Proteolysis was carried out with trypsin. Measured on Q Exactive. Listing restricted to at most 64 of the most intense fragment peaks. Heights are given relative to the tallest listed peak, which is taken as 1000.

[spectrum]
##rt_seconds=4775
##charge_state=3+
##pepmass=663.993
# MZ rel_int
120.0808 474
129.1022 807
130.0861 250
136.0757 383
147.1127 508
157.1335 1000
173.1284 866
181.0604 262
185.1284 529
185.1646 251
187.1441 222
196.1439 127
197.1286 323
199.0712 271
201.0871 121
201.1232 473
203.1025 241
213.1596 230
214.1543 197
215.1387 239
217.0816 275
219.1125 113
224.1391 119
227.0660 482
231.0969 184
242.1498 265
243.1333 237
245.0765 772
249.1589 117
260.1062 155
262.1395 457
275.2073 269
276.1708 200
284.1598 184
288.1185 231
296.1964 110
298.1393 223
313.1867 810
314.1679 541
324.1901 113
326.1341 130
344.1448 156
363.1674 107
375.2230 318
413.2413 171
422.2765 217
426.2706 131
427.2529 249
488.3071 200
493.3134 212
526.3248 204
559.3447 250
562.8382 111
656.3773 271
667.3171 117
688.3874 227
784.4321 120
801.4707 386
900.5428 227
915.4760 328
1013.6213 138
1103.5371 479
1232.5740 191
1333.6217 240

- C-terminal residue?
  Lysine, written K.

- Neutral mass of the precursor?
  The expression (m/z − 1.00728) × 3 evaluates to 1988.957 Da.

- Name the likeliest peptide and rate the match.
  * EDVLSLTEGMMQYAFKK: near certain, 99%

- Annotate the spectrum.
  120.08 = F immonium, 129.10 = y1-18, 130.09 = y1-17, 136.08 = Y immonium, 147.11 = y1, 217.08 = a2, 227.07 = b2-18, 245.08 = b2, 275.21 = y2, 288.12 = internal TEG, 326.13 = b3-18, 344.14 = b3, 363.17 = internal QYA, 422.28 = y3, 493.31 = y4, 656.38 = y5, 667.32 = y11(2+), 784.43 = y6, 915.48 = y7, 1103.54 = y9, 1232.57 = y10, 1333.62 = y11

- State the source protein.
  Aspartate--tRNA(Asp/Asn) ligase (aspS, Q73MC2), residues 249 to 265.